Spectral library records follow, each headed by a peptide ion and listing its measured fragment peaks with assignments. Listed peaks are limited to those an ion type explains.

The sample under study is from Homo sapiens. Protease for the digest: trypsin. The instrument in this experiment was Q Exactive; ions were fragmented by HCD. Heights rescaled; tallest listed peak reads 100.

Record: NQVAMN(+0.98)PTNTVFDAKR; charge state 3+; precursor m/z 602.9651
'104.053' '35' Imm-M | '120.081' '42' Imm-F | '175.118' '71' y(1)
'226.081' '71' b(2)-17 | '243.108' '73' b(2) | '325.150' '19' b(3)-17
'342.178' '28' b(3) | '374.250' '59' y(3) | '396.186' '20' b(4)-17
'414.199' '17' int. PTNT | '489.277' '18' y(4) | '526.285' '13' y(9)(2+)
'565.798' '27' y(10)-18(2+) | '566.297' '33' y(10)-17(2+) | '574.805' '87' y(10)(2+)
'623.313' '8' y(11)-18(2+) | '623.811' '13' y(11)-17(2+) | '632.319' '17' y(11)(2+)
'636.345' '100' y(5) | '733.360' '8' y(13)(2+) | '735.415' '51' y(6)
'836.461' '41' y(7) | '950.503' '59' y(8) | '1051.540' '14' y(9)
'1052.546' '15' y(9) 13C | '1131.588' '13' y(10)-17 | '1148.600' '65' y(10)
How sure: 98%